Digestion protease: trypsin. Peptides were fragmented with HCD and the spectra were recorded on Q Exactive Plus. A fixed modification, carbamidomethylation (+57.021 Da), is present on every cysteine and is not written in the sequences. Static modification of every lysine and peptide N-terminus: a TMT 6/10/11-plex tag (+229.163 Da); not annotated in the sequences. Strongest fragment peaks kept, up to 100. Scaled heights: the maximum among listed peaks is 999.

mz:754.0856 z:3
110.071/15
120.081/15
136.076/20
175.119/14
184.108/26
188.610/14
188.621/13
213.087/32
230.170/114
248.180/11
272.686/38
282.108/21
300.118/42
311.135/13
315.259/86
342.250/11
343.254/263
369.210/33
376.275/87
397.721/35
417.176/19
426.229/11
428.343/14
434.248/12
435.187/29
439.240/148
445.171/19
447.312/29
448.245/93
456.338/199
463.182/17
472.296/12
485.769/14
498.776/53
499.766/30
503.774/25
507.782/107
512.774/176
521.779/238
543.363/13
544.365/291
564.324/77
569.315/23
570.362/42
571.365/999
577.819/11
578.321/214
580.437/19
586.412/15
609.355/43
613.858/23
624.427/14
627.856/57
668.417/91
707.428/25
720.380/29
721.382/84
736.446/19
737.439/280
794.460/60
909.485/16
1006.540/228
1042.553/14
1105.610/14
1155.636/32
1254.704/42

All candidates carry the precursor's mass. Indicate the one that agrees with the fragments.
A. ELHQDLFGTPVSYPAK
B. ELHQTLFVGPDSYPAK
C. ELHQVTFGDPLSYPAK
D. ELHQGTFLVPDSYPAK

Answer: D
Matched b and y ion counts: 9 for A, 14 for B, 9 for C and 21 for D.

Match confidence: 98%
Ions assigned: y3 544.365, b7++ 521.779, y7 1006.540, b8++ 578.321, b7-H2O++ 512.774, b6-H2O++ 439.240, tag ion 230.170, b6++ 448.245, y1 376.275, y5 794.460, b9++ 627.856, b3 609.355, int PDS 300.118, b9 1254.704, y3++ 272.686, b5++ 397.721, b4++ 369.210, b8 1155.636, int PD 213.087, b4-NH3 720.380, y2 447.312, y4 707.428, y7++ 503.774, b8-H2O++ 569.315, int PDS-H2O 282.108, immonium Y 136.076, int PDSY 463.182, y6 909.485, immonium F 120.081, immonium H 110.071, b7 1042.553, y8 1105.610, b2 472.296